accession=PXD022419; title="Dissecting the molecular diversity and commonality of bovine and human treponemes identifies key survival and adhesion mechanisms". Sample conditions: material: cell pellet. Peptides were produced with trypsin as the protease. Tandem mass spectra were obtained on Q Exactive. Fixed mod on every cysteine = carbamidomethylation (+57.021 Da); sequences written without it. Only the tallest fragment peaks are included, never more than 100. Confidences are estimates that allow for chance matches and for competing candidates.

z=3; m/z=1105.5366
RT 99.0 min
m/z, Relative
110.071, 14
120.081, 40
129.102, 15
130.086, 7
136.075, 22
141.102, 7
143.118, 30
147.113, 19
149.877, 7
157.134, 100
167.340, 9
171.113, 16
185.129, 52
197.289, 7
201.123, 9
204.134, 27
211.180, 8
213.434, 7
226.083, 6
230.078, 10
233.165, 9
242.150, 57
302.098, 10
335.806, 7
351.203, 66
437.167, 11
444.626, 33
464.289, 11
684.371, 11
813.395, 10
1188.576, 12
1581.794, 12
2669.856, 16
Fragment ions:
a2 157.134
y3 351.203
b3 242.150
b2 185.129
imm. F 120.081
int LG-CO 143.118
y2 204.134
imm. Y 136.075
y1 147.113
int LG 171.113
y1-H2O 129.102
imm. H 110.071
y4 464.289
y6 684.371
int DN 230.078
int DEG 302.098
int SL 201.123
y1-NH3 130.086
Proposed peptides:
1) ALGLDNESLENFMIHEAELFLDEGYIFGK, good, 90%
PTMs: none
Intensity explained: 76%
Bonds covered: 7 of 28
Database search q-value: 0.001